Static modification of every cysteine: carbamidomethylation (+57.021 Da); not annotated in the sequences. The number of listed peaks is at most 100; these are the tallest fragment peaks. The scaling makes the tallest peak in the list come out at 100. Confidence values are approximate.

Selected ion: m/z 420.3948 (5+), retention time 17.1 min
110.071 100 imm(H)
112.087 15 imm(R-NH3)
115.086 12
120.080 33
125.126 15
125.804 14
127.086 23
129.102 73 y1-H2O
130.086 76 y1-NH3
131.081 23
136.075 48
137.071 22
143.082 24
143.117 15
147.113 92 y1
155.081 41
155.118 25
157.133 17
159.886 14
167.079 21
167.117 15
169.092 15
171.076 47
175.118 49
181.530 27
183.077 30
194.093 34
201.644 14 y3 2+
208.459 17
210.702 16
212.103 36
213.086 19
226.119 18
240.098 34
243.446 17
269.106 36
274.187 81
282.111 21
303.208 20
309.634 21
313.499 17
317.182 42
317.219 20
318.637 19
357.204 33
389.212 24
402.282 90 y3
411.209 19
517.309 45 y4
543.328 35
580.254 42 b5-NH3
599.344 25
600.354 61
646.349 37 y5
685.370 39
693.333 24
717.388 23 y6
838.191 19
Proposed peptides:
1. VMHTQCHSTPDSAEDVRK (confidence 90%)
Calculated mass: 2096.9368 Da
Mass error: +0.4 ppm
Explained intensity: 32%
Bonds covered: 5 of 17
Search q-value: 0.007
Species: Mus musculus
Neutral mass: 2096.938 Da
Residues the ladder does not order: V1-S12, V16-R17

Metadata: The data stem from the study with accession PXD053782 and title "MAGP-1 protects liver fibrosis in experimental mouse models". Organism of origin: Mus musculus. Liver decellularized with NaCl then SDS and acetone wash; reduced, alkylated, PNGase F deglycosylated, digested with Lys-C and trypsin, C18 desalted; nanoLC on C18 column, Orbitrap Eclipse with FAIMS, label-free DDA with HCD. The peptides result from digestion with trypsin. Fragment ions were generated by HCD.